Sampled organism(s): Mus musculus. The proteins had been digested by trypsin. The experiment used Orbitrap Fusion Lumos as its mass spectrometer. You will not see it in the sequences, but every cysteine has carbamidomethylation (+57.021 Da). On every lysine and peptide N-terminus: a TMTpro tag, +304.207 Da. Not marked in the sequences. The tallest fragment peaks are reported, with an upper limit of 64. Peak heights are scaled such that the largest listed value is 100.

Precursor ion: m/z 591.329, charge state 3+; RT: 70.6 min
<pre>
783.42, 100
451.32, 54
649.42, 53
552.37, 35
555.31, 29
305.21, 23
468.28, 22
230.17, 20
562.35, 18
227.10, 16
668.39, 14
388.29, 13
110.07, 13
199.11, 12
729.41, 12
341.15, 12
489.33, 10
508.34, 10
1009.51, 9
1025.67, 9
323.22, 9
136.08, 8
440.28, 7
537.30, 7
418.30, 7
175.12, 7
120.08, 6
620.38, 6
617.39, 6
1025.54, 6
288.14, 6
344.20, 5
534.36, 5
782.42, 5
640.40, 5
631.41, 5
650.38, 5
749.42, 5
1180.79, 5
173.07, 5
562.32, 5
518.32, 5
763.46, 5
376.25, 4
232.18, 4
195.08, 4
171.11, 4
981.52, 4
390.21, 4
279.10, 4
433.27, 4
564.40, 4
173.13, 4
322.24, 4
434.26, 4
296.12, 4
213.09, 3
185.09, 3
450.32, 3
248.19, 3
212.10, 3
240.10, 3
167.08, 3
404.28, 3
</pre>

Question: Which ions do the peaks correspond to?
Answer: y1 at 451.32, y2 at 552.37, y3 at 649.42, y4 at 763.46, b1 at 468.28, b2 at 555.31, b3 at 668.39, b4 at 783.42, b6 at 1009.51, y2-H2O at 534.36, y3-H2O at 631.41, b2-H2O at 537.30, b3-H2O at 650.38, a1 at 440.28, a3 at 640.40, a6 at 981.52, internal-PT-CO at 171.11, internal-DP-CO at 185.09, internal-PT at 199.11, internal-NP at 212.10, internal-DP at 213.09, internal-PE at 227.10, internal-PEN at 341.15, Y immonium at 136.08, intact tag at 305.21

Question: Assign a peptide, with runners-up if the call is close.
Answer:
1) YSLDPENPTK (confidence 99%)

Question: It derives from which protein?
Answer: Large ribosomal subunit protein uL22 (Rpl17, Q9CPR4), residues 4 to 13.

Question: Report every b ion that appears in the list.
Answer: b1, b2, b3, b4 and b6.

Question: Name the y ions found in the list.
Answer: y1, y2, y3 and y4.

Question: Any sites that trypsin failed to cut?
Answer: Zero missed sites.